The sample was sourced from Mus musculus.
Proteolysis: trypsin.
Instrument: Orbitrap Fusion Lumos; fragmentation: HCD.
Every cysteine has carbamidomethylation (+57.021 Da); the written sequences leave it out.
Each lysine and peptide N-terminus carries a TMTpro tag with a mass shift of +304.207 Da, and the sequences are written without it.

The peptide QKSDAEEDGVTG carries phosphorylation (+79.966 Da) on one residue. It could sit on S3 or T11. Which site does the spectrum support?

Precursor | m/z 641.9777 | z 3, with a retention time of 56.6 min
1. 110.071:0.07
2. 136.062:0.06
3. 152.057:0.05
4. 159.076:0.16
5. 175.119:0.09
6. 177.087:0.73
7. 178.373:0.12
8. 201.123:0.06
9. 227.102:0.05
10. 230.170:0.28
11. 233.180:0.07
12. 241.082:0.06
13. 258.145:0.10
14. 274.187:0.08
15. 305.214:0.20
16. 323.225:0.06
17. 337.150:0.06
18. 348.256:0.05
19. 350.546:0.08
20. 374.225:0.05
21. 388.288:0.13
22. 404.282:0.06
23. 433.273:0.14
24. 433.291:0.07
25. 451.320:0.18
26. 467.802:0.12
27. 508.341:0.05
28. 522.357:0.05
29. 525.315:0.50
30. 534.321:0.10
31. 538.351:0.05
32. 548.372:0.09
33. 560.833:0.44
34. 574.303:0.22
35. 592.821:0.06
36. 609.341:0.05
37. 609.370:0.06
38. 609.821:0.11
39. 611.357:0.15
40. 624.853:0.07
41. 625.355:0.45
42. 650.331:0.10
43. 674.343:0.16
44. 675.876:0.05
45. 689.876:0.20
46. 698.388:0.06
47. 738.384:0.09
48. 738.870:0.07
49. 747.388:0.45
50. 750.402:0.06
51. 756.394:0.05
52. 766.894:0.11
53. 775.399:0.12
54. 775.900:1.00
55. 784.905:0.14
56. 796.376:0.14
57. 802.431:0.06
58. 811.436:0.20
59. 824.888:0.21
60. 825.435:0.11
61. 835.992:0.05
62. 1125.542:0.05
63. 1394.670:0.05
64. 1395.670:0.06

The site that agrees with y2 at 177.087, b4^2+ at 574.303 and b9^2+ at 824.888 is S3 and not T11. The modification resides on S3; written in full, QKS(+79.97)DAEEDGVTG.

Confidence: 99%
Annotated peaks:
177.09	y2
433.27	b1
433.29	b2^2+
574.30	b4^2+
609.82	b5^2+
674.34	b6^2+
738.87	b7^2+
796.38	b8^2+
824.89	b9^2+
159.08	y2-H2O
258.15	y3-H2O
467.80	b3-H3PO4^2+
525.32	b4-H3PO4^2+
560.83	b5-H3PO4^2+
625.36	b6-H3PO4^2+
689.88	b7-H3PO4^2+
747.39	b8-H3PO4^2+
775.90	b9-H3PO4^2+
825.44	b10-H3PO4^2+
201.12	VT internal
305.21	tag ion